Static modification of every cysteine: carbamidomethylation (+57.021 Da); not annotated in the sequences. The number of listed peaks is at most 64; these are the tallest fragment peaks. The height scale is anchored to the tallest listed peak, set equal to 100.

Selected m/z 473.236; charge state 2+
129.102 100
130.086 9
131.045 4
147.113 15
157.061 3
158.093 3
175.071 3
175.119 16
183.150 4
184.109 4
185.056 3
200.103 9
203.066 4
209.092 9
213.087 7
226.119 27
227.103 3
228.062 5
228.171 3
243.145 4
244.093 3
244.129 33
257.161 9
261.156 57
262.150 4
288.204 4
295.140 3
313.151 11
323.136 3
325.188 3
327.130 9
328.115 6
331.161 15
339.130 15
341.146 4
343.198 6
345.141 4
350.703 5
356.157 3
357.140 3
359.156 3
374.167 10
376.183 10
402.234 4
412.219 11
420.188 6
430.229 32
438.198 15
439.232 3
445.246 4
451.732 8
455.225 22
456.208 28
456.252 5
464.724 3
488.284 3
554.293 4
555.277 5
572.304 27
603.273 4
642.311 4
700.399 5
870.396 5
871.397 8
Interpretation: [Carbamyl]-SDKVPDNK
Match probability: 99%
Not ruled out: -
Modified residues: carbamylation on the N-terminus | Calculated monoisotopic mass: 944.4563 Da | Intensity explained: 56% | Backbone bonds with an ion: 6 of 7 | Source protein: Coatomer subunit gamma-1 (COPG1, Q9Y678) | Location: 816-823 | Residues whose order the peaks leave open: V4-P5
Fragment annotation:
* 147.113 = y1 +K
* 261.156 = y2 +N
* 376.183 = y3 +D
* 572.304 = y5 +VP
* 700.399 = y6 +K
* 350.703 = y6(2+)
* 131.045 = b1 +[Carbamyl]-S
* 374.167 = b3 +DK
* 129.102 = y1-H2O
* 130.086 = y1-NH3
* 243.145 = y2-H2O
* 244.129 = y2-NH3
* 359.156 = y3-NH3
* 554.293 = y5-H2O
* 555.277 = y5-NH3
* 228.062 = b2-H2O
* 356.157 = b3-H2O
* 357.140 = b3-NH3
* 455.225 = b4-H2O
* 456.208 = b4-NH3
* 464.724 = p-NH3(2+)
* 327.130 = int. PDN
* 343.198 = int. DKV

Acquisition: The specimen is from Homo sapiens. Experimental condition: clinical group: histologically normal; time: adult; material: CD4+ T cells; extract: basic reversed-phase peptide fractionation; method: basic reversed-phase fractionation, LTQ Orbitrap Elite; fraction: 14. The proteins underwent trypsin digestion. How were the ions fragmented? By HCD.